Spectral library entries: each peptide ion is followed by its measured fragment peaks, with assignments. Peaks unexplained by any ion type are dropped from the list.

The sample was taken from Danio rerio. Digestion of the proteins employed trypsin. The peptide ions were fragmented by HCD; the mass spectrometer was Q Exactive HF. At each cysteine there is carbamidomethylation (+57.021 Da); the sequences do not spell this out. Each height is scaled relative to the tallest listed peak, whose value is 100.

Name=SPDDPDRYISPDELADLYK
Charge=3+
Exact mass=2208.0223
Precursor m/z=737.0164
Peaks
(129.102, 100) (y1-H2O);
(130.087, 30) (y1-NH3);
(136.076, 65) (Imm-Y);
(147.113, 77) (y1);
(157.097, 61) (a2);
(185.092, 52) (b2);
(213.087, 40) (int. PD);
(310.176, 35) (y2);
(415.145, 31) (b4);
(532.270, 68) (y9^2);
(609.323, 29) (y5);
(732.368, 36) (int. PDRYIS);
(897.950, 88) (y15^2);
(946.400, 38) (b8);
(966.477, 41) (y8);
(1012.985, 52) (y17^2);
(1045.532, 62) (y9-H2O);
(1059.477, 39) (b9);
(1063.532, 70) (y9);
(1146.504, 32) (b10);
(1150.567, 45) (y10)
$$$$
Probability correct: 0.99

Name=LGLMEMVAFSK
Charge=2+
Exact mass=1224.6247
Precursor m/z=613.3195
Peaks
(120.081, 36) (Imm-F);
(129.103, 16) (y1-H2O);
(130.087, 7) (y1-NH3);
(143.118, 20) (a2);
(147.113, 17) (y1);
(171.113, 39) (b2);
(216.135, 6) (y2-H2O);
(217.137, 23) (int. LM-CO);
(234.145, 30) (y2);
(245.132, 11) (int. LM);
(261.090, 18) (int. ME);
(284.197, 52) (b3);
(302.154, 12) (int. GLM);
(381.214, 35) (y3);
(392.131, 12) (int. MEM);
(431.195, 12) (int. GLME);
(452.250, 49) (y4);
(551.322, 25) (y5);
(682.360, 58) (y6);
(793.395, 15) (y7-H2O);
(811.403, 98) (y7);
(942.444, 100) (y8);
(1055.531, 17) (y9);
(1112.549, 62) (y10)
$$$$
Probability correct: 0.99

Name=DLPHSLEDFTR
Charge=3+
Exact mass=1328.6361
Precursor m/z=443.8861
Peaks
(110.072, 19) (Imm-H);
(120.081, 9) (Imm-F);
(175.119, 62) (y1);
(201.124, 100) (a2);
(229.119, 10) (b2);
(423.237, 19) (y3);
(502.739, 26) (y8^2);
(538.259, 15) (y4);
(551.267, 10) (y9^2);
(849.414, 9) (y7-H2O);
(867.425, 46) (y7)
$$$$
Probability correct: 0.99

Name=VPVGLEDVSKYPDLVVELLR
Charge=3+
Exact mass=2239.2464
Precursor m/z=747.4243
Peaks
(136.076, 30) (Imm-Y);
(169.134, 39) (a2);
(175.119, 21) (y1);
(197.129, 41) (b2);
(213.087, 12) (int. PD);
(216.134, 11) (int. SK);
(254.150, 10) (int. PVG);
(296.198, 7) (b3);
(353.219, 7) (b4);
(527.322, 16) (y9^2);
(530.332, 11) (y4);
(629.400, 35) (y5);
(710.373, 14) (b7);
(714.407, 18) (y19^3);
(728.468, 21) (y6);
(841.556, 25) (y7);
(887.985, 12) (y15^2);
(896.477, 7) (b9);
(956.585, 17) (y8);
(973.041, 37) (y17^2);
(1022.576, 21) (y18^2);
(1024.569, 8) (b10);
(1053.633, 100) (y9);
(1187.625, 9) (b11);
(1216.699, 25) (y10);
(1344.782, 7) (y11);
(1431.821, 8) (y12);
(1432.819, 8) (y12 iso1)
$$$$
Probability correct: 0.98

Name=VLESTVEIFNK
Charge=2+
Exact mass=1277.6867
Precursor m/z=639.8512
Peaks
(120.081, 68) (Imm-F);
(129.103, 84) (y1-H2O);
(130.086, 17) (y1-NH3);
(147.113, 44) (y1);
(185.165, 100) (a2);
(213.160, 51) (b2);
(215.140, 14) (int. LE-CO);
(243.135, 15) (int. LE);
(261.156, 41) (y2);
(408.223, 23) (y3);
(650.356, 15) (y5);
(749.428, 13) (y6);
(850.466, 23) (y7);
(937.505, 32) (y8);
(1066.539, 62) (y9)
$$$$
Probability correct: 0.99